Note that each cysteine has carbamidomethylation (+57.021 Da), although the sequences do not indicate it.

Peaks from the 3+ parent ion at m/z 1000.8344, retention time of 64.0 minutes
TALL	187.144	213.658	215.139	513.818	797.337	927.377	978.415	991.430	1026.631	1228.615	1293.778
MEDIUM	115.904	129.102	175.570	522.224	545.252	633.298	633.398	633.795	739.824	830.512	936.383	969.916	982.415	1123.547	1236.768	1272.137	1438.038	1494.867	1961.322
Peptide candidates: {"TLENSPISSCDTSDAEGPLPVNSAAVLKK": "very likely"}
PTMs: only the fixed ones
Formula: C126H210N34O48S
Theoretical neutral mass: 2999.4757 Da
Precursor mass error: +1.9 ppm
Matched intensity: 51%
Backbone bonds with an ion: 8 of 28
From protein: Actin filament-associated protein 1 (Afap1, Q80YS6)
Protein's organism: Mus musculus
Matched peaks: 129.102 -> y1-H2O | 187.144 -> a2 | 215.139 -> b2 | 513.818 -> y10++ | 545.252 -> b5 | 830.512 -> y8 | 1026.631 -> y10 | 1123.547 -> y22++ | 1228.615 -> y24++ | 1236.768 -> y12 | 1272.137 -> y25++ | 1293.778 -> y13

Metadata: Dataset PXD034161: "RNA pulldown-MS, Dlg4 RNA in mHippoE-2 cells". The sample under study is from Mus musculus. The sample: strain: mHippoE-2; material: hippocampal cell line lysate; extract: RNA pulldown, streptavidin-agarose, biotin elution. Proteolysis was carried out with trypsin. Instrument used: Q Exactive HF.